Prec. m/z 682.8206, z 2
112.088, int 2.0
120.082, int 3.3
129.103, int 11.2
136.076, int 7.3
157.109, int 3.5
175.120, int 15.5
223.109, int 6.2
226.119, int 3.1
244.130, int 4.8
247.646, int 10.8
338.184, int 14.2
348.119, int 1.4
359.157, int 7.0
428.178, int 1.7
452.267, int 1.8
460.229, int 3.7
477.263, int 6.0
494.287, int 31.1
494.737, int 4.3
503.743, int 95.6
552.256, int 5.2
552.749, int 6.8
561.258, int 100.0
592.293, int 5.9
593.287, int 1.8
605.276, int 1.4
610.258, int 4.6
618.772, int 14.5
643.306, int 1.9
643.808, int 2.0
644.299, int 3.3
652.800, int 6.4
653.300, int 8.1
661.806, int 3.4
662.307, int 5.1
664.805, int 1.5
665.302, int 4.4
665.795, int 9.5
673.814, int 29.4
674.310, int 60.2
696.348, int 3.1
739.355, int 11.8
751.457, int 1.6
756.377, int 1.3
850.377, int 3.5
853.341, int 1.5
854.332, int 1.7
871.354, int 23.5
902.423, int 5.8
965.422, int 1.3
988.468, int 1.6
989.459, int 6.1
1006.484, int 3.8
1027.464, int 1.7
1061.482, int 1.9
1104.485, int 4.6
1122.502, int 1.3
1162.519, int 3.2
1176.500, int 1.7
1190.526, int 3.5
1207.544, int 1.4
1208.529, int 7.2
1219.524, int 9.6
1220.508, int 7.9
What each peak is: 175.120 is y1; 338.184 is y2; 494.287 is y3; 756.377 is y5; 460.229 is y6²⁺; 1006.484 is y7; 503.743 is y7²⁺; 561.258 is y8²⁺; 618.772 is y9²⁺; 244.130 is b2; 359.157 is b3; 871.354 is b7; 1027.464 is b8; 1190.526 is b9; 157.109 is y1-H2O; 477.263 is y3-NH3; 592.293 is y4-NH3; 739.355 is y5-NH3; 902.423 is y6-NH3; 988.468 is y7-H2O; 989.459 is y7-NH3; 494.737 is y7-H2O²⁺; 1104.485 is y8-NH3; 552.256 is y8-H2O²⁺; 552.749 is y8-NH3²⁺; 1219.524 is y9-NH3; 610.258 is y9-NH3²⁺; 226.119 is b2-H2O; 428.178 is b4-H2O; 853.341 is b7-H2O; 854.332 is b7-NH3; 1162.519 is a9; 673.814 is p-H2O²⁺; 674.310 is p-NH3²⁺; 112.088 is imm(R-NH3); 120.082 is imm(F); 136.076 is imm(Y)
ID: KDDSYFDRYR
Reliability: high
Mods: none | Molecular formula: C60H85N17O20 | Calculated monoisotopic mass: 1363.6157 Da | Precursor error: +8.0 ppm | Intensity explained: 82% | From protein: Nuclear receptor coactivator 5 (NCOA5, Q9HCD5) | Protein positions: 140-149 | Species: Homo sapiens

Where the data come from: Species: Homo sapiens. The peptides result from digestion with trypsin. Fragmentation: HCD.